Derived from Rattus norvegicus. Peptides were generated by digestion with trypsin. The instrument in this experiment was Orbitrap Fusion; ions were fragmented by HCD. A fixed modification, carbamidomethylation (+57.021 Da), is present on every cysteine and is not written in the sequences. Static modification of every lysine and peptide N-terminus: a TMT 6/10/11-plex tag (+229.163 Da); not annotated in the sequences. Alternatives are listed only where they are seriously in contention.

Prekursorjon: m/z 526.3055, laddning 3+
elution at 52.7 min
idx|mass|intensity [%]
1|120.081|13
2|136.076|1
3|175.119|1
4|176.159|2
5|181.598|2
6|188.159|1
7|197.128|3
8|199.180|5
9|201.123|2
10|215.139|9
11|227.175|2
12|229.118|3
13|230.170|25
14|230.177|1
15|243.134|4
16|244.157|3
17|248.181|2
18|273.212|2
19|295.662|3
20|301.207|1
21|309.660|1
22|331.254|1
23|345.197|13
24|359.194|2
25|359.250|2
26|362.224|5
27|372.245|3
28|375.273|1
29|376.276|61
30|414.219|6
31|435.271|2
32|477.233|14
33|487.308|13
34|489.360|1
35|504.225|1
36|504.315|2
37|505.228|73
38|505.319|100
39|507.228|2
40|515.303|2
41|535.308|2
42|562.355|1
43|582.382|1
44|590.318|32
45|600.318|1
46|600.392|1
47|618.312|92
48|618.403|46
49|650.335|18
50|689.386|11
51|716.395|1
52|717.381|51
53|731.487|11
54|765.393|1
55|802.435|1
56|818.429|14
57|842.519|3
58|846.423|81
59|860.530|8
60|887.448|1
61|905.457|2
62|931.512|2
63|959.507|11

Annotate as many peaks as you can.
m/z 376.276: y(1) +K
m/z 505.319: y(2) +E
m/z 618.403: y(3) +L
m/z 731.487: y(4) +L
m/z 860.530: y(5) +E
m/z 345.197: b(1) +D
m/z 505.228: b(2) +C
m/z 618.312: b(3) +L
m/z 717.381: b(4) +V
m/z 846.423: b(5) +E
m/z 959.507: b(6) +L
m/z 359.250: y(1)-NH3
m/z 487.308: y(2)-H2O
m/z 244.157: y(2)-H2O(2+)
m/z 600.392: y(3)-H2O
m/z 842.519: y(5)-H2O
m/z 477.233: a(2)
m/z 590.318: a(3)
m/z 689.386: a(4)
m/z 818.429: a(5)
m/z 931.512: a(6)
m/z 199.180: int(LL-CO)
m/z 201.123: int(VE-CO)
m/z 215.139: int(EL-CO)
m/z 227.175: int(LL)
m/z 229.118: int(VE)
m/z 243.134: int(EL)
m/z 230.170: intact tag

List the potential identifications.
  DCLVELLEK (prob. 99%)

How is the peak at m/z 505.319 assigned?
m/z 505.319 is y(2): the last 2 residues (EK), charge 1+.

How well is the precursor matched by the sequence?
With a calculated m/z of 526.3055, the error comes to -0.1 ppm.

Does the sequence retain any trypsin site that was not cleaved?
Zero.